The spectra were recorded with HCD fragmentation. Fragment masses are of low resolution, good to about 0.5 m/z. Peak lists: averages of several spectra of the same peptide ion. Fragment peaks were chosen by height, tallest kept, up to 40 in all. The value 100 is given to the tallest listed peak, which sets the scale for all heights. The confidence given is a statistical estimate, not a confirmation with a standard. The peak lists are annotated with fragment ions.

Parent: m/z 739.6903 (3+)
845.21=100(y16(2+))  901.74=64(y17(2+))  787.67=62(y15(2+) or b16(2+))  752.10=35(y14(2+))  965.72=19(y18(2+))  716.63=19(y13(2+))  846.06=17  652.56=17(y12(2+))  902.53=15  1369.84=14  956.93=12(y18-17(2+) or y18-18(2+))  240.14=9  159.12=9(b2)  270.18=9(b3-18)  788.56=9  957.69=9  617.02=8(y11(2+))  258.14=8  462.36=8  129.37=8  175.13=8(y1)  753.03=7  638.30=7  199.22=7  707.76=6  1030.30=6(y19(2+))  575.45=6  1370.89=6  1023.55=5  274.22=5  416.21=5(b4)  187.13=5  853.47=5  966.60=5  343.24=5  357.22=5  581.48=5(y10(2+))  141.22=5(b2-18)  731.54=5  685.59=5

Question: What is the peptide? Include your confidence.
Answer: ASEQLDAAQAAGAEMEAELRR
Chance of being right: 99%
Next best: none in contention

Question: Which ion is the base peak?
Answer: At m/z 845.21 the ion is y16(2+), which denotes the last 16 residues (DAAQAAGAEMEAELRR), charge 2+.

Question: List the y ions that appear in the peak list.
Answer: y1, y10, y11, y12, y13, y14, y16, y17, y18 and y19.

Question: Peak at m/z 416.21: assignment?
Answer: m/z 416.21, ion b4, the first 4 residues (ASEQ), charge 1+.

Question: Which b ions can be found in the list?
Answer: b2 and b4.